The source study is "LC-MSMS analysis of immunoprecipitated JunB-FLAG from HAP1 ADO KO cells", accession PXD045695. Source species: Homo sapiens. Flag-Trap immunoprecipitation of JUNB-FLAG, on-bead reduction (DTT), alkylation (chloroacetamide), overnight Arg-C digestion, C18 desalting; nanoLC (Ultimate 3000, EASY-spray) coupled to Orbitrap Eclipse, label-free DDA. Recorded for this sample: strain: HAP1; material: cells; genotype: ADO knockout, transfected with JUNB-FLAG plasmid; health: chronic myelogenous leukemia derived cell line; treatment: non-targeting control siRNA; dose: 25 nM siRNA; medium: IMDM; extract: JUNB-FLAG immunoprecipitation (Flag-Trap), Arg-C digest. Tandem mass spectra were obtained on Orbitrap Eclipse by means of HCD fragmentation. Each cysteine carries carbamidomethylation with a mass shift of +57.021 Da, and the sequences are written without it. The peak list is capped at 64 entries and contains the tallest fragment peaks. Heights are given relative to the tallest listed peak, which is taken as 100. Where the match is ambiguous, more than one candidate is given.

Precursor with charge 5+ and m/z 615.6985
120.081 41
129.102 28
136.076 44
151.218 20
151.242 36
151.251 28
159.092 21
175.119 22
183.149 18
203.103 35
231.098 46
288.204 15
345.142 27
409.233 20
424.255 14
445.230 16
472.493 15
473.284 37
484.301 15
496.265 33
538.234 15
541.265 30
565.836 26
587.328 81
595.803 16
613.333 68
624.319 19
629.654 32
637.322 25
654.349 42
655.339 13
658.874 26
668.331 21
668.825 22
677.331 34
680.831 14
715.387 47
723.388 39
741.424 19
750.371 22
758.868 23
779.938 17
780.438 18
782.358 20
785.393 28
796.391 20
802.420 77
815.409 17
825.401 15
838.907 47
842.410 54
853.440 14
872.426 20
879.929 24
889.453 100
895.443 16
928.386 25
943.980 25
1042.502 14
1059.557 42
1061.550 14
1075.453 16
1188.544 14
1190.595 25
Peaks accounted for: y14^2 838.91, imm F 120.08, y4 496.27, y16^3 629.65, y16^2 943.98, y1 175.12, y13^2 782.36, y3 409.23, y5 624.32, a2 183.15, y15^2 895.44, b10 1188.54
First choice: IPQDHSESFFPLLTNEHTEDLQSPHR
Posterior probability: 90%
Modified residues: none | Monoisotopic mass: 3073.4530 Da | Share of listed intensity explained: 17% | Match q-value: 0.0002 | From protein: Adhesion G protein-coupled receptor L3 (ADGRL3, Q9HAR2) | Residues: 1328-1353
Likely interfering peptide: TENPVIMGLSSQNGQLR, 3+, precursor 615.32. Ions: b2 231.10, y2 288.20, b3 345.14, y4 473.28, b5 541.27, y5 587.33, b6 654.35, y6 715.39, b7 785.39, y7 802.42, b8 842.41, y8 889.45, y10 1059.56, y11 1190.60